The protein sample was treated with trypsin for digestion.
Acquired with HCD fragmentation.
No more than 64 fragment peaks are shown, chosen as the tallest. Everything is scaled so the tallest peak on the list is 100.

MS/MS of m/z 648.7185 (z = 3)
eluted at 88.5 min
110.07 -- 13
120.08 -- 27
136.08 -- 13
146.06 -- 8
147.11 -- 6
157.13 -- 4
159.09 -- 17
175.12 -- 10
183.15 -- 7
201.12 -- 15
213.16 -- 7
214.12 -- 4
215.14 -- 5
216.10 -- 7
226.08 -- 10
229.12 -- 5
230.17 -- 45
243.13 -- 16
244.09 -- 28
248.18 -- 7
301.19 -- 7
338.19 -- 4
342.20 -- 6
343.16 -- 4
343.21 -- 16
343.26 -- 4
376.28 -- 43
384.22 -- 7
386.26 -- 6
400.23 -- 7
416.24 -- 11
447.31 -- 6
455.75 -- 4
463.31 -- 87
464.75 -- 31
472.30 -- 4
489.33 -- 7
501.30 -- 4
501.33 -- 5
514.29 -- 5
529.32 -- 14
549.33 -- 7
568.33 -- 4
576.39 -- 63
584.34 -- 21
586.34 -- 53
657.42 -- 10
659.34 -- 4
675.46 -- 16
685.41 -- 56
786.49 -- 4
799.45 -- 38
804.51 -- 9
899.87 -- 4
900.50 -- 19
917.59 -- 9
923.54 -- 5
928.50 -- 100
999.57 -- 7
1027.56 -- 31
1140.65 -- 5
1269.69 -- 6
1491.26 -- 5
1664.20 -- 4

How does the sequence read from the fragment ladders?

The precursor appears at m/z 648.7185 with charge 3+; its neutral mass is 1943.134 Da.

y series, read from the C-terminus, starting from water plus a proton (19.018):
y1 376.28: +357.26 = K(+229.16)
y2 463.31: +87.03 = S
y3 576.39: +113.08 = L/I
y4 675.46: +99.07 = V
y5 804.51: +129.05 = E
y6 917.59: +113.08 = L/I
Beyond the last y ion, up to the whole peptide (MH+): 1026.55 = an open gap

Reading the b ions from the N-terminus, with a proton (1.007) as the start:
b ion 416.24: +415.23 = possibly W, or A + D, or E + G, after taking off the terminal +229.16
b ion 529.32: +113.08 = L/I
b ion 586.34: +57.02 = G
b ion 685.41: +99.07 = V
b ion 799.45: +114.04 = N
b ion 928.50: +129.05 = E
b ion 1027.56: +99.06 = V
b ion 1140.65: +113.09 = L/I
b ion 1269.69: +129.04 = E

The steps fix [415.23 Da]LGVNEVLEVLSK(+229.16), where a mass stands for residues that they leave open. Read L as L or I.

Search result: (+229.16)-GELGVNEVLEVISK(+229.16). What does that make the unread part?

(+229.16)-GE accounts for the 415.23 gap (calc. 415.227).
Peptide mass: 1943.134 Da (calculated).

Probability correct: 99%
Assigned peaks:
- 928.50: b7
- 463.31: y2
- 576.39: y3
- 685.41: b5
- 586.34: b4
- 230.17: whole tag
- 376.28: y1
- 799.45: b6
- 1027.56: b8
- 244.09: internal NE
- 900.50: a7
- 243.13: internal EL
- 675.46: y4
- 201.12: internal IS
- 529.32: b3
- 416.24: b2
- 657.42: a5
- 226.08: internal NE-H2O
- 804.51: y5
- 917.59: y6
- 384.22: internal LGVN
- 213.16: internal VL
- 999.57: a8
- 216.10: internal NE-CO
- 1269.69: b10
- 342.20: internal EVL
- 215.14: internal EL-CO
- 1140.65: b9
- 229.12: internal EV
- 501.33: a3
- 343.16: internal VNE
- 214.12: internal VN
- 568.33: b4-H2O
- 786.49: y5-H2O